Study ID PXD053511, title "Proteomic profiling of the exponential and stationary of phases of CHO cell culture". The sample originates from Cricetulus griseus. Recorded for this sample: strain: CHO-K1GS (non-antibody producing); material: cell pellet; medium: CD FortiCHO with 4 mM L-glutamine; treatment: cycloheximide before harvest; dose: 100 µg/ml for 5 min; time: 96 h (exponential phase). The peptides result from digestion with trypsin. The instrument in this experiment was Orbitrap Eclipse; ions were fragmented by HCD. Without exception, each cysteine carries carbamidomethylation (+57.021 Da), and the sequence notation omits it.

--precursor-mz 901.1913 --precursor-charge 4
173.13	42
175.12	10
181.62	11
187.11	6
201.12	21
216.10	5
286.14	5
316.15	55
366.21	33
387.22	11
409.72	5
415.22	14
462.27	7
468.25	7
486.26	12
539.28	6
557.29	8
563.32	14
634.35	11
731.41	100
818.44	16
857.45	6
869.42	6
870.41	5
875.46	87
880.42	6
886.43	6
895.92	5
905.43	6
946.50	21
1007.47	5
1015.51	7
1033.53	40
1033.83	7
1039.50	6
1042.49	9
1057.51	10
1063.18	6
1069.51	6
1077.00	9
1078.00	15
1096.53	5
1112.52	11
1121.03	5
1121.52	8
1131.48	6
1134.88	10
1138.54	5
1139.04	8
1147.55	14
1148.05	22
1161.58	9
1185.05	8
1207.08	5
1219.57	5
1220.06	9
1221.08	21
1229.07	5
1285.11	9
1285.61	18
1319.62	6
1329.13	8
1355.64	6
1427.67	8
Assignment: SLDVAAMQEAAQHLIGTHDFSAFQSAGSPATSTVR
Conf.: confident
Calculated monoisotopic mass: 3600.7267 Da
Bonds covered: 16 of 34
Measured neutral mass: 3600.736 Da
Residues whose order the peaks leave open: S1-L2, M7-A22, S32-V34
Peak annotations: 175.12 -> y1, 462.27 -> y4, 563.32 -> y5, 634.35 -> y6, 731.41 -> y7, 366.21 -> y7^2, 818.44 -> y8, 409.72 -> y8^2, 875.46 -> y9, 946.50 -> y10, 1033.53 -> y11, 1161.58 -> y12, 1039.50 -> y30^3, 1063.18 -> y31^3, 201.12 -> b2, 316.15 -> b3, 415.22 -> b4, 486.26 -> b5, 557.29 -> b6, 1147.55 -> b22^2, 1221.08 -> b23^2, 1285.11 -> b24^2, 857.45 -> y9-H2O, 1015.51 -> y11-H2O, 468.25 -> b5-H2O, 539.28 -> b6-H2O, 1138.54 -> b22-H2O^2, 1139.04 -> b22-NH3^2, 1319.62 -> b25-H2O^2, 1355.64 -> b26-NH3^2, 1427.67 -> b28-NH3^2, 173.13 -> a2, 387.22 -> a4, 216.10 -> QS internal, 286.14 -> DVA internal, 1148.05 -> b22^2 13C, 1285.61 -> b24^2 13C